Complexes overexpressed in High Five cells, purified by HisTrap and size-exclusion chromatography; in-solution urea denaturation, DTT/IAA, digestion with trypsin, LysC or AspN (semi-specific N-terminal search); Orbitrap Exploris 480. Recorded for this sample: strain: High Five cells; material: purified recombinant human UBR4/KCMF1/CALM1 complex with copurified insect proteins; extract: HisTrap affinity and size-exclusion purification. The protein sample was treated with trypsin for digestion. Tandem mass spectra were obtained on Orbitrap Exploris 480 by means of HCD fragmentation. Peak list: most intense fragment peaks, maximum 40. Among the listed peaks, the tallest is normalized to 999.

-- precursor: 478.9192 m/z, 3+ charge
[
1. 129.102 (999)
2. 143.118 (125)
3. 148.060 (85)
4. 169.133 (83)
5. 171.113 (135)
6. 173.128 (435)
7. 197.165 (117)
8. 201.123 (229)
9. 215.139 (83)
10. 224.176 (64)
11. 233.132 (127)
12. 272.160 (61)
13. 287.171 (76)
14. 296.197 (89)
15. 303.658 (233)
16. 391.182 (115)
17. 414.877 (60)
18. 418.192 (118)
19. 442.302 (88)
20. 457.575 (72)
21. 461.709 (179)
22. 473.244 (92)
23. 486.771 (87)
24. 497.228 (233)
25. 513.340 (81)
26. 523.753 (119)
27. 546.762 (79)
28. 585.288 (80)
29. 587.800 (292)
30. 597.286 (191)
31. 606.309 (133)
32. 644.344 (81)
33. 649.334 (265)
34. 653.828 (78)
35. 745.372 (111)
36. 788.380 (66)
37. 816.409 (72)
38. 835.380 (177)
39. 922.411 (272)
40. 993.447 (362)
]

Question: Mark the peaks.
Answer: [(148.060, "y1 +E"), (391.182, "y3 +KD"), (606.309, "y5 +SK"), (303.658, "y5^2"), (835.380, "y8 +GGD"), (418.192, "y8^2"), (922.411, "y9 +S"), (461.709, "y9^2"), (993.447, "y10 +A"), (497.228, "y10^2"), (546.762, "y11^2 +V"), (597.286, "y12^2 +T"), (653.828, "y13^2 +L"), (442.302, "b4"), (513.340, "b5 +A"), (644.344, "b13^2"), (224.176, "b2-H2O"), (473.244, "p-NH3^3"), (143.118, "VA-CO internal"), (171.113, "VA internal"), (173.128, "TV-CO internal"), (201.123, "TV internal"), (215.139, "LT internal"), (272.160, "TVA internal")]

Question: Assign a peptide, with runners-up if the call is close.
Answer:
1) KLTVASGGDSKKDE (99%)

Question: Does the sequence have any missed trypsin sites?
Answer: The number of missed sites is 3: after K1, K11 and K12.